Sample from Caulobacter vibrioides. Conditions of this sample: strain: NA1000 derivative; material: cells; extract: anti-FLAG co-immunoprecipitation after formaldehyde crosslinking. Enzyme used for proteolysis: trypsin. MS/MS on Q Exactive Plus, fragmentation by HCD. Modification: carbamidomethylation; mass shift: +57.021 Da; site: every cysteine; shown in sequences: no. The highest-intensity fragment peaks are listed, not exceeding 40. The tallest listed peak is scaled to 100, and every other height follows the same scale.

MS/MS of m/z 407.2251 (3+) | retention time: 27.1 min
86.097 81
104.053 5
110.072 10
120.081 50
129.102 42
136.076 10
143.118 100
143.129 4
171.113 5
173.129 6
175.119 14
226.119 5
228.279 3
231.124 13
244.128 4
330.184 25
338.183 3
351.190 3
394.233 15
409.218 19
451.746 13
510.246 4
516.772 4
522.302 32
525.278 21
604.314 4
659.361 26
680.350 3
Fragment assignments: {"L/I immonium": 86.097, "H immonium": 110.072, "F immonium": 120.081, "Y immonium": 136.076, "a2": 143.118, "b2": 171.113, "y1": 175.119, "int DK": 244.128, "y5^2": 330.184, "y2": 338.183, "y6^2": 394.233, "y3": 409.218, "y7^2": 451.746, "y8-NH3^2": 516.772, "y4": 522.302, "y8^2": 525.278, "y5": 659.361, "b6-H2O": 680.350}
Likeliest peptide: GLFDKHLAYR, probability 99%
Molecular formula: C57H86N16O14
Calculated monoisotopic mass: 1218.6509 Da
Intensity explained: 83%
Bonds covered: 8 of 9
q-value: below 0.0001
Protein match: Serine palmitoyltransferase (spt, A0A0H3C7E9)
Location: 2-11
Neutral mass: 1218.653 Da